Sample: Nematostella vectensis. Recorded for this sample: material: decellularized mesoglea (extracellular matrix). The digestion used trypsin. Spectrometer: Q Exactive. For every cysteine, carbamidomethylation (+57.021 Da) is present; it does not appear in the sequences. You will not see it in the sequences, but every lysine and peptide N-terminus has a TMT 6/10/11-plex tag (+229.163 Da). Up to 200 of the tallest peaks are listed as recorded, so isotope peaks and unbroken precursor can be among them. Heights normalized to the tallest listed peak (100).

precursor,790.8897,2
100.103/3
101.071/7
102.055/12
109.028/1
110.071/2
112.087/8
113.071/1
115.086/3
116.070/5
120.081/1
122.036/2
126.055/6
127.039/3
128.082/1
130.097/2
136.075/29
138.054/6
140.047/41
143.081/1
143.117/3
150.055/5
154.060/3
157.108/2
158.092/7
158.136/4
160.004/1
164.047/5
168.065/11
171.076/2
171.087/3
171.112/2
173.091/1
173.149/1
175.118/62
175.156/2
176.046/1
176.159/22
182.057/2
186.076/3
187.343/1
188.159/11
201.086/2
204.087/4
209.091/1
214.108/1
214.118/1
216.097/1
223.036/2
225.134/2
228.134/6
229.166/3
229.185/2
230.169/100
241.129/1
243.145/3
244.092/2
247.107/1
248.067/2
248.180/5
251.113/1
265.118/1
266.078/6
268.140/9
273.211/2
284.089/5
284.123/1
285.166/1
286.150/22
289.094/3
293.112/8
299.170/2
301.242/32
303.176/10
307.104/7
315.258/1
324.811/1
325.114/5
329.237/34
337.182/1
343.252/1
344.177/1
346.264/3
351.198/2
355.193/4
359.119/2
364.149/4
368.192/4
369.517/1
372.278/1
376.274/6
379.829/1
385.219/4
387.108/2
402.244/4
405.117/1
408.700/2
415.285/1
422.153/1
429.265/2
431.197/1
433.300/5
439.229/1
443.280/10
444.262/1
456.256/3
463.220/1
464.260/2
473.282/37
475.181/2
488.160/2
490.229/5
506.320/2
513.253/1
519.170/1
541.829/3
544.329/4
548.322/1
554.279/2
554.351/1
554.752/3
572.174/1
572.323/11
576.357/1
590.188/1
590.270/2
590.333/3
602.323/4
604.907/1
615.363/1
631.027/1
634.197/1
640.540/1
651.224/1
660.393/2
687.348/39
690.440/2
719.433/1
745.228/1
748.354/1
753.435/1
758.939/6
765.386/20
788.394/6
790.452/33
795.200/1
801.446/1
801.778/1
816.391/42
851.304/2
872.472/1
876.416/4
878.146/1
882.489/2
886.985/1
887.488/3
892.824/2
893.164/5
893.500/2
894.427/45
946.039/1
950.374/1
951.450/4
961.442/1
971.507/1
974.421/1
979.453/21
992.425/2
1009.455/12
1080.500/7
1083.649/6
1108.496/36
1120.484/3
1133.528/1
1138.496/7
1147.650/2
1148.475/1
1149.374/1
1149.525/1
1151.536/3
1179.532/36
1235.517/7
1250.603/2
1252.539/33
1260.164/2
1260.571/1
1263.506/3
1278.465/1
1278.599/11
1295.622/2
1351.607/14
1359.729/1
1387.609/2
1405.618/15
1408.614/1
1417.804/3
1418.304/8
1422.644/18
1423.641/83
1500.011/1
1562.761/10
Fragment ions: 230.169 -> intact tag, 175.118 -> y1, 894.427 -> y7, 816.391 -> b5, 687.348 -> b4, 473.282 -> y4, 1179.532 -> b8, 1108.496 -> b7, 329.237 -> b1, 1252.539 -> y10, 301.242 -> a1, 136.075 -> imm. Y, 286.150 -> y2-NH3, 979.453 -> b6, 765.386 -> y6, 1009.455 -> y8, 102.055 -> imm. E, 1278.599 -> b9, 572.323 -> b3, 443.280 -> b2, 303.176 -> y2, 293.112 -> int EY, 112.087 -> imm. R-NH3, 158.092 -> y1-NH3, 1138.496 -> y9, 1235.517 -> y10-NH3, 1080.500 -> a7, 101.071 -> imm. Q, 228.134 -> int VQ, 788.394 -> a5, 602.323 -> y5, 385.219 -> y3-NH3, 402.244 -> y3, 544.329 -> a3, 876.416 -> y7-H2O, 364.149 -> int YEA, 456.256 -> y4-NH3, 143.117 -> int AV-CO, 1151.536 -> a8, 1120.484 -> y9-H2O, 1250.603 -> a9, 157.108 -> y1-H2O, 201.086 -> int EA, 488.160 -> int NEDE, 171.112 -> int AV, 244.092 -> int NE, 359.119 -> int NED, 992.425 -> y8-NH3, 299.170 -> int AVQ, 415.285 -> a2, 422.153 -> int EYE, 961.442 -> b6-H2O, 173.091 -> int EA-CO, 748.354 -> y6-NH3, 285.166 -> y2-H2O, 265.118 -> int EY-CO, 216.097 -> int NE-CO, 463.220 -> int YEAV
Candidate: VNEDEYEAVQR
Reliability: secure
PTMs: only the fixed ones | Molecular formula: C64[13C]4H106N17[15N]O25 | Theoretical neutral mass: 1579.7681 Da | Bond coverage: 10 of 10 | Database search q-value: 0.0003 | Observed mass: 1579.765 Da